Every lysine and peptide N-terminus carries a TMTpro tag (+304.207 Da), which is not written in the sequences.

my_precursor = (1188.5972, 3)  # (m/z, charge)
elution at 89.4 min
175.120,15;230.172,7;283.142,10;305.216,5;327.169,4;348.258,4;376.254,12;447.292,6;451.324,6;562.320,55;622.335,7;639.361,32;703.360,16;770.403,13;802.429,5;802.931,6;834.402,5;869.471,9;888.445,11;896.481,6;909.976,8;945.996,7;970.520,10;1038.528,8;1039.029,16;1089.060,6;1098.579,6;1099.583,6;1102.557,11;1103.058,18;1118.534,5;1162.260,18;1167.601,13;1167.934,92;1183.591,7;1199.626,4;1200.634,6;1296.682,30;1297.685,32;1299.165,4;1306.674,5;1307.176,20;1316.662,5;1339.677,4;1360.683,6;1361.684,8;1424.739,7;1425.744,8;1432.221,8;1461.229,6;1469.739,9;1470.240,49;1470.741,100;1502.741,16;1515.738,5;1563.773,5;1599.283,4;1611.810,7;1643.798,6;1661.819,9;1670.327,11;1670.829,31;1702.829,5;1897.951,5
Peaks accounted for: 175.120: y1 | 283.142: int PGQ | 305.216: intact tag | 327.169: int QPT | 348.258: a1 | 376.254: b1 | 447.292: b2 | 562.320: b3 | 639.361: y6-64 | 703.360: y6 | 770.403: y7-64 | 802.429: b13^2 | 802.931: b13^2 iso1 | 834.402: y7 | 869.471: y8-64 | 888.445: b7 | 909.976: b15^2 | 970.520: y9-64 | 1038.528: b18^2 | 1039.029: b18^2 iso1 | 1098.579: y10-64 | 1099.583: y10-64 iso1 | 1102.557: b19^2 | 1103.058: b19^2 iso1 | 1199.626: y11-64 | 1200.634: y11-64 iso1 | 1296.682: y12-64 | 1297.685: y12-64 iso1 | 1360.683: y12 | 1361.684: y12 iso1 | 1424.739: y13-64 | 1425.744: y13-64 iso1 | 1470.741: y13-18 | 1563.773: b28-17^2
Sequence: AADGPGDRFIIGESQAGEQPTQTVMPGQVM(+15.99)R
Posterior probability: 85%
Theoretical neutral mass: 3562.7469 Da; Error: +6.4 ppm; Source protein: Gephyrin (Gphn, Q8BUV3); Organism: Mus musculus; Measured neutral mass: 3562.770 Da; Residues the ladder does not order: G4-D7, R8-E13, S14-Q15, A16-E18, P20-V24, P26-M30

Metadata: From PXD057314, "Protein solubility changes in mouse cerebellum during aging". Taxonomy: Mus musculus. The sample: run type: fraction series; material: cerebellum; fraction: 54. The proteins had been digested by trypsin. Setup: Orbitrap Exploris 480, HCD.